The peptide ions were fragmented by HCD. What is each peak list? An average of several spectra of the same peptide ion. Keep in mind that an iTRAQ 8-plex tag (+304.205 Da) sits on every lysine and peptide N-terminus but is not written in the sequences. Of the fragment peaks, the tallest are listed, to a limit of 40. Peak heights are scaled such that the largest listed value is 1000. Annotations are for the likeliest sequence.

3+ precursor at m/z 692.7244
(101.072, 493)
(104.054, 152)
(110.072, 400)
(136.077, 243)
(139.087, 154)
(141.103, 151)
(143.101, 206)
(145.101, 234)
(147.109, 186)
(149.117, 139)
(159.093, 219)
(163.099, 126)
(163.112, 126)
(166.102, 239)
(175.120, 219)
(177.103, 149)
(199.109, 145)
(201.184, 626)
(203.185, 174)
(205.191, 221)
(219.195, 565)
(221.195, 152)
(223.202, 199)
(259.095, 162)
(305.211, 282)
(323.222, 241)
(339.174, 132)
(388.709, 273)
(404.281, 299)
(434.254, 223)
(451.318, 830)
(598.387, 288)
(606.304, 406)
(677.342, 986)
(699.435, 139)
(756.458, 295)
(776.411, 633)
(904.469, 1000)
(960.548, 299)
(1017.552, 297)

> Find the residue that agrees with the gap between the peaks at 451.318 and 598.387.
Between the peaks lies a gap of 147.069, matching phenylalanine (F), for which the residue mass is 147.068.

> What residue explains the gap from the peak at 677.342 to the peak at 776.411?
The separation is 99.069, consistent with valine (V) at residue mass 99.068.

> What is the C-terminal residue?
Lysine, written K.

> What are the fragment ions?
451.32 is y(1), 598.39 is y(2), 699.44 is y(3), 756.46 is y(4), 960.55 is y(6), 434.25 is b(1), 606.30 is b(3), 677.34 is b(4), 776.41 is b(5), 904.47 is b(6), 1017.55 is b(7), 101.07 is imm. Q, 305.21 is intact tag

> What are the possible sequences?
EGDAVQLVGFGTFK
P(correct): 99%

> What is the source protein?
DNA-binding protein HU-alpha (hupA, P0ACF0), residues 38 to 51.

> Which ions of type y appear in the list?
y1, y2, y3, y4 and y6.

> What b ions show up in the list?
b1, b3, b4, b5, b6 and b7.